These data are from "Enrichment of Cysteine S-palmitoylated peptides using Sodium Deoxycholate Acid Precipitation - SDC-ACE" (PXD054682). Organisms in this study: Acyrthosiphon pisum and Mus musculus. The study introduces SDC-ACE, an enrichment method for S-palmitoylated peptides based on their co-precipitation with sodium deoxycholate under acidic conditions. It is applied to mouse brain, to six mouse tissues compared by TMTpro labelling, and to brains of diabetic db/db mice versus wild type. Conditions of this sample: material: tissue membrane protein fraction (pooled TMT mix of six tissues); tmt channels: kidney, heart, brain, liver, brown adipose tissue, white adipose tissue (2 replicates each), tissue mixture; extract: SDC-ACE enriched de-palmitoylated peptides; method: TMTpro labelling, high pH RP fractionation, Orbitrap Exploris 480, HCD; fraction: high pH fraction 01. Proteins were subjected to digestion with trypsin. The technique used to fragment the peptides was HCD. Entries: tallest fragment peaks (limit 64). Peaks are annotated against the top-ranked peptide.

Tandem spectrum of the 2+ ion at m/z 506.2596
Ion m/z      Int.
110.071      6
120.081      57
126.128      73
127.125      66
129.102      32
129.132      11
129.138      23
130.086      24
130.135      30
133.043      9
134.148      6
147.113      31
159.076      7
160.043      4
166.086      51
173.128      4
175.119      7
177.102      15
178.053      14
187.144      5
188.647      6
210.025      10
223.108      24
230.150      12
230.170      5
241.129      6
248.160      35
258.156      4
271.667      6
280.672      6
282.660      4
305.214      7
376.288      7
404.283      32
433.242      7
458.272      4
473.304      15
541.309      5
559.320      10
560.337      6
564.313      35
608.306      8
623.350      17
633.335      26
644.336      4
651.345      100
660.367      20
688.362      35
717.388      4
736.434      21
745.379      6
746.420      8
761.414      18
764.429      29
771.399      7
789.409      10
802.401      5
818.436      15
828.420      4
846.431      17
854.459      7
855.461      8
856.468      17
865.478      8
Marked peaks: {"imm(F)": 120.081, "y1": 166.086, "y2": 223.108, "b2-NH3": 241.129, "b2": 258.156, "b4": 458.272, "b5-H2O": 541.309, "b5": 559.320, "a6": 660.367, "b6": 688.362, "a7": 761.414, "b7-H2O": 771.399, "b7": 789.409, "a8": 818.436, "b8-H2O": 828.420, "b8": 846.431}
Proposed sequence: TRLSTETGF - 0.99
Modified residues: none
Taxon: Mus musculus
Neutral mass: 1010.505 Da
Peptide ends: one end was not made by the enzyme
Residues whose order the peaks leave open: T1-R2, L3-S4